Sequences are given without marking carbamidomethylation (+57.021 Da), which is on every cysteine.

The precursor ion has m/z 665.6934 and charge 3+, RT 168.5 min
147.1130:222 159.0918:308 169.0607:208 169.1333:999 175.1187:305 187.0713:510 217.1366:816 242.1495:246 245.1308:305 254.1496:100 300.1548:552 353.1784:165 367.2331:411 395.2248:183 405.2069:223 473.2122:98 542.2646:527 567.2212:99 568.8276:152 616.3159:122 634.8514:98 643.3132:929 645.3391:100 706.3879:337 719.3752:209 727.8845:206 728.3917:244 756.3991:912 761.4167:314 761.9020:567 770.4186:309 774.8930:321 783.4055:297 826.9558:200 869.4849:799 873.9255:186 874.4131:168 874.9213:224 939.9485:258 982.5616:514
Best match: [+43.0058]-EGLIQWDKLLLTHTER
Posterior probability: 0.90
Other possibilities: EGLIQWDK[+43.0058]LLLTHTER, 0.10
These differ only in where the modification sits.
Molecular formula: C89H143N25O27 | Calculated mass: 1994.0585 Da | Mass error: -0.1 ppm | Intensity explained: 47% | Backbone bonds with an ion: 10 of 15 | From protein: Cell surface A33 antigen (GPA33, Q99795) | Organism: Homo sapiens | Measured neutral mass: 1994.058 Da | Stretches of unproven order: E1-L3, W6-K8, T14-E15
Labelled peaks (first sequence): imm(W) = 159.09 | y1 = 175.12 | int(IQ) = 242.15 | y3 = 405.21 | y4 = 542.26 | y5 = 643.31 | y11^2+ = 706.39 | y6 = 756.40 | y12-18^2+ = 761.42 | y12-17^2+ = 761.90 | y12^2+ = 770.42 | y13^2+ = 826.96 | y7 = 869.48 | y8 = 982.56

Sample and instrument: Species: Homo sapiens. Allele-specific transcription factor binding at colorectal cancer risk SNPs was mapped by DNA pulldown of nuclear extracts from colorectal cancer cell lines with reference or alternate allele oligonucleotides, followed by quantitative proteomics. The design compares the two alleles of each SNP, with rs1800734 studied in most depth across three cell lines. Conditions of this sample: strain: LoVo. The digest was prepared with trypsin. Fragmentation type: HCD.